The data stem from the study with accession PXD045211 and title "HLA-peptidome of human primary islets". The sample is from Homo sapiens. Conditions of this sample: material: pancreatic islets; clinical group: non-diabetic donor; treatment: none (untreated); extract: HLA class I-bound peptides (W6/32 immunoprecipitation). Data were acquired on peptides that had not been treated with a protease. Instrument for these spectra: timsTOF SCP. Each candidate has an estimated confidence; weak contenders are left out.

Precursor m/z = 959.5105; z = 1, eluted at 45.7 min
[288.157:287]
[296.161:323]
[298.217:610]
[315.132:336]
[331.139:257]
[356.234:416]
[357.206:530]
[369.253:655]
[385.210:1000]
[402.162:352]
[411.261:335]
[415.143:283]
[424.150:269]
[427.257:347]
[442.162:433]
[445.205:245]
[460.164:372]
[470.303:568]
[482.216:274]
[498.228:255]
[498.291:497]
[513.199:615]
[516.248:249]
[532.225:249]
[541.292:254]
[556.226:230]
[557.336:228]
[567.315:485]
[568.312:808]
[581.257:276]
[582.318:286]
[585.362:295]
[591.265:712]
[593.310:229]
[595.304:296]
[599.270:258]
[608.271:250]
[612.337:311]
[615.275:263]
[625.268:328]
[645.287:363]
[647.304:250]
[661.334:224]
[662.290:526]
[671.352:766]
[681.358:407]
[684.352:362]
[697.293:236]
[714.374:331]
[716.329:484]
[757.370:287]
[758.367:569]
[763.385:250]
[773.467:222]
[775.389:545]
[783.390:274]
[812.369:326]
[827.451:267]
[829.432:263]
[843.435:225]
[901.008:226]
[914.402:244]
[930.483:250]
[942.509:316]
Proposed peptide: ALLAENSEL [99%]
Mods: none
Formula: C41H70N10O16
Precursor mass error: +6.4 ppm
Intensity explained: 34%
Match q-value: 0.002
Protein: Cyclic AMP-dependent transcription factor ATF-6 beta (ATF6B, Q99941)
Position in protein: 380-388
Taxon: Homo sapiens
Fragment matches:
* 591.265 = y(5)
* 369.253 = b(4)
* 298.217 = b(3)
* 758.367 = y(7)-NH3
* 470.303 = a(5)
* 775.389 = y(7)
* 662.290 = y(6)
* 498.291 = b(5)
* 681.358 = b(7)-H2O
* 460.164 = internal-ENSE
* 645.287 = y(6)-NH3
* 402.162 = internal-AENS
* 427.257 = internal-LLAE
* 315.132 = internal-AEN
* 612.337 = b(6)
* 595.304 = b(6)-NH3
* 757.370 = y(7)-H2O
* 445.205 = y(4)-NH3